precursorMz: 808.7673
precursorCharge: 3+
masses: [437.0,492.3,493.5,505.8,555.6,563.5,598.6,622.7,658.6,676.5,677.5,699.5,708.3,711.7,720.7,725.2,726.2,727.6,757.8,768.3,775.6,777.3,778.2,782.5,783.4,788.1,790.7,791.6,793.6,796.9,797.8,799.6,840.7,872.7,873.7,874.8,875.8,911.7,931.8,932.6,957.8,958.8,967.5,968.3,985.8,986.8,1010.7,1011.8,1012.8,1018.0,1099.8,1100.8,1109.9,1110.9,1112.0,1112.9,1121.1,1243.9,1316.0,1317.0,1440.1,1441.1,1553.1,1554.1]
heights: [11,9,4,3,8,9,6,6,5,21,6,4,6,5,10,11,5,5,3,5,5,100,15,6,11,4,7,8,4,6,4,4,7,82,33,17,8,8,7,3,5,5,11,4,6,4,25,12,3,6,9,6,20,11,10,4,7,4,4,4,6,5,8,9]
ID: AIGDQILEAVVSENLPVLATDEK [55%]; else VVGDQVLEAVVSENLPVLATDEK [45%]
More than one sequence is compatible with the scan.
Neutral mass: 2423.280 Da
Labelled peaks (first sequence):
ion	m/z
b15^2+	777.3
y8	872.7
y8 13C	873.7
b10	1010.7
y6	676.5
b11	1109.9
b10 13C	1011.8
y8^2+	437.0
b11 13C	1110.9
b14^2+	720.7
y10	1099.8
y5	563.5
y4	492.3
b15 13C	1554.1
b9	911.7
b15	1553.1
b11^2+	555.6
b18^2+	931.8
b8	840.7
y6 13C	677.5
y10 13C	1100.8
y13^2+	708.3
y9	985.8
b6	598.6
b14	1440.1
y7	775.6
b14 13C	1441.1
y9 13C	986.8
y14^2+	757.8

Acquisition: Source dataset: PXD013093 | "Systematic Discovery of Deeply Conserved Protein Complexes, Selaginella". Species of origin: Selaginella moellendorffii. Sample conditions: run type: fraction series; material: green tissue; extract: native protein extract, size exclusion chromatography; fraction: SEC fraction 20. The digestion used trypsin. The mass spectrometer was Orbitrap Fusion Lumos. Fragments were measured at unit resolution, so match them within 0.5 m/z.